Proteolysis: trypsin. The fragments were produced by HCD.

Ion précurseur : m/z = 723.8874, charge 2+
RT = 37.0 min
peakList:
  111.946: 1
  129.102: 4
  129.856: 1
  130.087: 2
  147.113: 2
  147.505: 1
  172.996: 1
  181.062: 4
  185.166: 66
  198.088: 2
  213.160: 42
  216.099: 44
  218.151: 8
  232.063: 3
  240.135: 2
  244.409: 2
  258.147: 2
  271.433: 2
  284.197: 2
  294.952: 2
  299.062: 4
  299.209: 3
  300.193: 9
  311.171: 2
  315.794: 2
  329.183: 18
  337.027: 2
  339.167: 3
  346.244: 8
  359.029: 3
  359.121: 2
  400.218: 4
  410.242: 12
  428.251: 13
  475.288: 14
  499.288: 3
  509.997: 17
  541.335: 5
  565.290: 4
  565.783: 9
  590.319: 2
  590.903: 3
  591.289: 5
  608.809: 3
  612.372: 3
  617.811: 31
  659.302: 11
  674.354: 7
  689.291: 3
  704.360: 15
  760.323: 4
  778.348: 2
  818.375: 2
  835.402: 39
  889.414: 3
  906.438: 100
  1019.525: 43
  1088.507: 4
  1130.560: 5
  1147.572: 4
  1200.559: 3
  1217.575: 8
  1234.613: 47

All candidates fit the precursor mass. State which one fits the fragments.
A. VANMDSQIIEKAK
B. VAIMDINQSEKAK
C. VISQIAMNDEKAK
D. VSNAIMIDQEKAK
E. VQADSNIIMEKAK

C, namely VISQIAMNDEKAK. Tally of matched b and y ions: 5 for A, 6 for B, 18 for C, 5 for D and 5 for E.

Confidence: near certain
Fragment matches: 147.113 is y1, 218.151 is y2, 346.244 is y3, 475.288 is y4, 590.319 is y5, 704.360 is y6, 835.402 is y7, 906.438 is y8, 1019.525 is y9, 1147.572 is y10, 1234.613 is y11, 617.811 is y11 2+, 674.354 is y12 2+, 213.160 is b2, 300.193 is b3, 428.251 is b4, 541.335 is b5, 612.372 is b6, 129.102 is y1-H2O, 130.087 is y1-NH3, 818.375 is y7-NH3, 889.414 is y8-NH3, 1130.560 is y10-NH3, 565.290 is y10-H2O 2+, 565.783 is y10-NH3 2+, 608.809 is y11-H2O 2+, 410.242 is b4-H2O, 185.166 is a2, 198.088 is int. SQ-H2O, 216.099 is int. SQ, 240.135 is int. EK-H2O, 258.147 is int. EK, 311.171 is int. ISQ-H2O, 329.183 is int. ISQ, 359.121 is int. NDE, 400.218 is int. SQIA